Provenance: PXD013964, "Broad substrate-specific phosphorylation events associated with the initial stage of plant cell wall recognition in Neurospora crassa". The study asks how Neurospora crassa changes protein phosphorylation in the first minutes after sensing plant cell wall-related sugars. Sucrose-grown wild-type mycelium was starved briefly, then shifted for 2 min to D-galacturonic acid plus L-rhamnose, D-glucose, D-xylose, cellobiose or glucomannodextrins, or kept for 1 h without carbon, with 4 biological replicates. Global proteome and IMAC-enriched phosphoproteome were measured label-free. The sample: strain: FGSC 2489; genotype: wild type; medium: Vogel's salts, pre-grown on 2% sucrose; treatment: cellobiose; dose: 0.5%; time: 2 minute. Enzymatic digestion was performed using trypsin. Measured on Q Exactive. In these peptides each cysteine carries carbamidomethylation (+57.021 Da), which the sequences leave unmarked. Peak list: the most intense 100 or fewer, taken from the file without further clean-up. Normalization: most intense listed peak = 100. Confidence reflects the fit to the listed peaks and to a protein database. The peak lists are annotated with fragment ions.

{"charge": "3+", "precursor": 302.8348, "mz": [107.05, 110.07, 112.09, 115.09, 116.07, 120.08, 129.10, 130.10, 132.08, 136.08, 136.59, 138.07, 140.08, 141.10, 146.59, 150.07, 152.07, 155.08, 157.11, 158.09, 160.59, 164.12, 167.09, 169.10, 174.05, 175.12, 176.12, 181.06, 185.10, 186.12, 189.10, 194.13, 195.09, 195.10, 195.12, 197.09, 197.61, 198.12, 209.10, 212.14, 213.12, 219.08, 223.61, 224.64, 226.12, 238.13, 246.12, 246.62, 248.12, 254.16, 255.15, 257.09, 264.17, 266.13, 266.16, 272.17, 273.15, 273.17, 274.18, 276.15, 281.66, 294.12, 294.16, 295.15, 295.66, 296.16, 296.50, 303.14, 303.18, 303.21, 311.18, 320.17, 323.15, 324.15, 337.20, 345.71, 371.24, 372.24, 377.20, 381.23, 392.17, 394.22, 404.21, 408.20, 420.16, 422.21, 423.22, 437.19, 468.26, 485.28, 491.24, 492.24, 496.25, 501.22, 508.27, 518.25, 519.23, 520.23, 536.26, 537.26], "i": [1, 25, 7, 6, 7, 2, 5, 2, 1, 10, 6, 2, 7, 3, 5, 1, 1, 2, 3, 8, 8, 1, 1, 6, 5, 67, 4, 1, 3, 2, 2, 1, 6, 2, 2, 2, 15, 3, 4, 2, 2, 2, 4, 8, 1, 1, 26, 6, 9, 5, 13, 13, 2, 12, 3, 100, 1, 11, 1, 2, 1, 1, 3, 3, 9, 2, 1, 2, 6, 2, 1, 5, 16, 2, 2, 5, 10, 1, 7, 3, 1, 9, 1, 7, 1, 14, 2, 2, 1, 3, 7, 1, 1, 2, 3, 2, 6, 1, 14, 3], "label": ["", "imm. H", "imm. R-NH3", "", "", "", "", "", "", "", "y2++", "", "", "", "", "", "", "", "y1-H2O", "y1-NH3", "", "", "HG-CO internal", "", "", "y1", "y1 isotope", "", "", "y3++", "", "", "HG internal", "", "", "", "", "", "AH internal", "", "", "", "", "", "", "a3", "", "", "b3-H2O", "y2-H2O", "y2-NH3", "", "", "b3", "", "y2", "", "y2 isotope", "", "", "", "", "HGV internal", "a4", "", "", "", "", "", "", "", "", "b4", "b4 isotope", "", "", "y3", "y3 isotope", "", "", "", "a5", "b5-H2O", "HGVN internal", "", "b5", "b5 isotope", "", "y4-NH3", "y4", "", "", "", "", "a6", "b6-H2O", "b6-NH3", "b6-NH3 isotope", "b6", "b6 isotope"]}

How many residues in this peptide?
9 residues long.

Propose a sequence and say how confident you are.
GAHGVNVPR
Est. probability: 0.99
Competing matches: nothing close

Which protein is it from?
UTP--glucose-1-phosphate uridylyltransferase (NCU02797, Q7SEL5), residues 395 to 403.